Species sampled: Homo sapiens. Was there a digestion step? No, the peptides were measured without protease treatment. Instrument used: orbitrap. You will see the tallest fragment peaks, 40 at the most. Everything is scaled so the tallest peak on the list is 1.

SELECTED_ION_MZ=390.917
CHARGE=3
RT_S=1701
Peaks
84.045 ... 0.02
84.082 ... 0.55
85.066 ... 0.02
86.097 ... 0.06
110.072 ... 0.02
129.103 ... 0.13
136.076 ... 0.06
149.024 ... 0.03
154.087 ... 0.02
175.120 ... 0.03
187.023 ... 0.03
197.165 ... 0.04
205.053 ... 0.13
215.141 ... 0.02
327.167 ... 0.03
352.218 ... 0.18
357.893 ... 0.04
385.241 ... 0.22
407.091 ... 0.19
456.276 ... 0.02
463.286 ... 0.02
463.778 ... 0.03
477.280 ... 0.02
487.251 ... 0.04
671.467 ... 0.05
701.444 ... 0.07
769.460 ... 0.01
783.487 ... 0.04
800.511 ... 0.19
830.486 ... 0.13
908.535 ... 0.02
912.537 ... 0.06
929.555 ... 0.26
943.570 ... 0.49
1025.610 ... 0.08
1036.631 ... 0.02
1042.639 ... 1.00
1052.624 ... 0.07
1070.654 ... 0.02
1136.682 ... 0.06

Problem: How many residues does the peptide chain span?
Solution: Its length is 9 residues.

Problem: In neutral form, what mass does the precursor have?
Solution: Subtract 1.00728 from the m/z and multiply the result by 3: 1169.729 Da.

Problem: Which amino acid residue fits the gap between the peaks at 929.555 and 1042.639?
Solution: The residue mass of leucine or isoleucine (L/I) is 113.084, which matches the gap of 113.084.

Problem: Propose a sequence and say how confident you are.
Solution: KLEERLKRV (secure, 98%)

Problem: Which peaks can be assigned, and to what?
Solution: imm E-H2O (84.045), imm K-NH3 (84.082), imm L/I (86.097), prec-NH3+++ (385.241), y7-H2O++ (456.276), y5 (671.467), b6 (769.460), y6-NH3 (783.487), y6 (800.511), y7-NH3 (912.537), y7 (929.555), y8-NH3 (1025.610), b8-NH3 (1036.631), y8 (1042.639)

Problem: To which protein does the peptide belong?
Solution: Axin-1 (AXIN1, O15169), residues 408 to 416.

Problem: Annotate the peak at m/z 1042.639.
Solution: The ion observed at m/z 1042.639 is y8. It represents the last 8 residues (LEERLKRV), charge 1+.

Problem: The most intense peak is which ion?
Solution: The peak at m/z 1042.639 comes from y8, that is, the last 8 residues (LEERLKRV), charge 1+.

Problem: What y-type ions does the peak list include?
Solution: y5, y6, y7 and y8.